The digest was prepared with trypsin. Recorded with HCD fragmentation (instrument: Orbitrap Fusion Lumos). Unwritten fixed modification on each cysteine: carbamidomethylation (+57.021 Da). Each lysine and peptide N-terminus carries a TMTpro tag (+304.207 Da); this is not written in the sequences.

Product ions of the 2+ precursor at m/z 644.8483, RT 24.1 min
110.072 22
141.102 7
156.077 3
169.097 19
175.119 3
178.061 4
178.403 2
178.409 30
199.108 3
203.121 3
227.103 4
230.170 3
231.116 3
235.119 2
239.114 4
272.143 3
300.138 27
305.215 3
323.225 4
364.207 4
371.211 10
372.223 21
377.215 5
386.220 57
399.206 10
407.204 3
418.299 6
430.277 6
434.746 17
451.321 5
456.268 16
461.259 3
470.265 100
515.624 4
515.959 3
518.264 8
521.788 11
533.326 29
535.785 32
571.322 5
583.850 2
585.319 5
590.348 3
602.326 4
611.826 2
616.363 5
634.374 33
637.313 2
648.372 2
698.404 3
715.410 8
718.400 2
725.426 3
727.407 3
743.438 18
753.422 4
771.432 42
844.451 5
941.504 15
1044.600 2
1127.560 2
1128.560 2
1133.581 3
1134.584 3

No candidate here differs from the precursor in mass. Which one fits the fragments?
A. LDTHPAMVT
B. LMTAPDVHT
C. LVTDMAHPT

Selected: A, LDTHPAMVT. Totals of matched b and y ions: 10 for A, 2 for B and 2 for C.

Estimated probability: 99%
Interpreted peaks: [(518.26, "y5"), (418.30, "b1"), (533.33, "b2"), (634.37, "b3"), (771.43, "b4"), (386.22, "b4 2+"), (434.75, "b5 2+"), (470.27, "b6 2+"), (535.79, "b7 2+"), (585.32, "b8 2+"), (637.31, "y6-H2O"), (616.36, "b3-H2O"), (753.42, "b4-H2O"), (377.22, "b4-H2O 2+"), (461.26, "b6-H2O 2+"), (743.44, "a4"), (141.10, "int(PA-CO)"), (169.10, "int(PA)"), (203.12, "int(MV-CO)"), (231.12, "int(MV)"), (235.12, "int(HP)"), (239.11, "int(TH)"), (300.14, "int(PAM)"), (399.21, "int(PAMV)"), (407.20, "int(THPA)"), (110.07, "imm(H)"), (305.22, "whole tag")]